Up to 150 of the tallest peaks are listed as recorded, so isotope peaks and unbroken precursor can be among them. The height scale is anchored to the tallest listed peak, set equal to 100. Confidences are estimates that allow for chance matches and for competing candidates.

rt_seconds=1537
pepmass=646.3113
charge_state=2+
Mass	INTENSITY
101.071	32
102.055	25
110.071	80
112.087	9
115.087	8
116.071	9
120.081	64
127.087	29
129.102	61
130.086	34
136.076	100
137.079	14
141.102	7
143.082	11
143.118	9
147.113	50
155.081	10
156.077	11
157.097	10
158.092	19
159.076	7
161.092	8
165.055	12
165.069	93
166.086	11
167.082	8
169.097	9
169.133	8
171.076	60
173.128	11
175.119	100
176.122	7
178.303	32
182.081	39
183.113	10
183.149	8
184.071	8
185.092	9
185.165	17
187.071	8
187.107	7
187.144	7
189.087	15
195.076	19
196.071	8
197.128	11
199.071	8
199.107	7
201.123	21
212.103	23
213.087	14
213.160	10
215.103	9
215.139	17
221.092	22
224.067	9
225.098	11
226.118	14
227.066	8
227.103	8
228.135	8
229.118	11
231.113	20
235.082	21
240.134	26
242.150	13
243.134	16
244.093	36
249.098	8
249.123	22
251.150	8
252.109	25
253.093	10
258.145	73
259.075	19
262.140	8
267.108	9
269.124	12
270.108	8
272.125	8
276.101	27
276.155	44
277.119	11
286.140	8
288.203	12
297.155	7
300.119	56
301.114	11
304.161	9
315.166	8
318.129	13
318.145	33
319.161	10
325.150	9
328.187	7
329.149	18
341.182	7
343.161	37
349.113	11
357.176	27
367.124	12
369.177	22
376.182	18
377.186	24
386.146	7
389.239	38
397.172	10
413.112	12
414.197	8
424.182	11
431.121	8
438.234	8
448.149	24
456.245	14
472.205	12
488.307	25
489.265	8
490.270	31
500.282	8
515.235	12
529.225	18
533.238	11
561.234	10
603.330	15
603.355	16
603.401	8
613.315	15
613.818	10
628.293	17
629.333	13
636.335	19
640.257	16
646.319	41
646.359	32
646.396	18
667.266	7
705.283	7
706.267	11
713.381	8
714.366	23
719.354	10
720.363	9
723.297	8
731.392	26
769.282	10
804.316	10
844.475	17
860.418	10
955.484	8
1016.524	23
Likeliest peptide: M[Oxidation]QGDIQDVIEK (very high, 99%)
Elemental formula: C53H90N14O21S; Error: -3.5 ppm; Share of listed intensity explained: 23%; Measured neutral mass: 1290.608 Da; Order not fixed by the main ion series: M1-Q2, G3-D4
Fragment assignments:
147.113: y1
276.155: y2
389.239: y3
488.307: y4
603.330: y5
731.392: y6
844.475: y7
1016.524: y9
276.101: b2
448.149: b4
561.234: b5
804.316: b7
129.102: y1-H2O
130.086: y1-NH3
258.145: y2-H2O
713.381: y6-H2O
714.366: y6-NH3
212.103: b2-CH4SO
259.075: b2-NH3
269.124: b3-CH4SO
431.121: b4-NH3
533.238: a5
101.071: imm Q
102.055: imm E

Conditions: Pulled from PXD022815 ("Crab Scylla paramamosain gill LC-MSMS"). Sample source (organism): Scylla paramamosain. Proteins were digested with trypsin. Precursors were fragmented using HCD; instrument: Orbitrap Fusion Lumos.